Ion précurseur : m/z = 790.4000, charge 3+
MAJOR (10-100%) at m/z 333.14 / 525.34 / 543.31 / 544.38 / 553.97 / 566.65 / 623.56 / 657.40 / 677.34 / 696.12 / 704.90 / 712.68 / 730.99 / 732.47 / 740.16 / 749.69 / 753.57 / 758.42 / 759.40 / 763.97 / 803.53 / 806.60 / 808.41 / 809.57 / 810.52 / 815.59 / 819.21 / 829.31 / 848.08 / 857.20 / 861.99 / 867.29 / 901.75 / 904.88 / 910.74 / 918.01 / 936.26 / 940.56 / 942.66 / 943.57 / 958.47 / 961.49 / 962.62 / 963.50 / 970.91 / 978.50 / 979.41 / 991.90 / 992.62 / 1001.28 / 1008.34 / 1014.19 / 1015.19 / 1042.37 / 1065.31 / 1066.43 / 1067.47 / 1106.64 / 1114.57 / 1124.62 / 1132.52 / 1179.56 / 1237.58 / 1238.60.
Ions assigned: y3 = 333.14, y5-H2O = 525.34, y5 = 543.31, y5 13C = 544.38, b11-H2O^2 = 553.97, y11^2 = 623.56, y6 = 657.40, y12^2 = 704.90, b7 = 732.47, y7 = 758.42, y7 13C = 759.40, b8 = 803.53, b15^2 = 806.60, y15-H2O^2 = 810.52, y8 = 829.31, b16-H2O^2 = 848.08, b16^2 = 857.20, b17-H2O^2 = 904.88, y9 = 958.47, b10 = 961.49, y18^2 = 1001.28, b11 = 1124.62, y10 = 1132.52, b12 = 1237.58, b12 13C = 1238.60
Proposed peptide: GPITYSLAGTYIC[Propionamide]EATNPIGTR
Match confidence: 90%
Other candidates: -
Chemical formula: C104H165N27O34S
Calculated monoisotopic mass: 2368.1733 Da
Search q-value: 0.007
Source protein: Nectin-1 (Nectin1, Q9JKF6)
Location: 304-325
Organism: Mus musculus

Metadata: Species in the dataset: Mus musculus and Rattus norvegicus. Multi-epitope affinity purifications with many antibodies against synaptic proteins, using solubilized mouse brain membranes, were analysed by label-free MS to map trans-synaptic protein networks; IgG and target-knockout APs serve as negative controls. Knockdown of the tetraspanin T178B in cultured neurons tested its role in the Neurexin-T178-PTPR core module. Conditions of this sample: material: brain membrane fraction; treatment: affinity purification with anti-NRX1-3; method: Orbitrap Elite, CID top10. Proteins were digested with trypsin. Fragmentation | CID. Fragment m/z values are accurate only to about 0.5.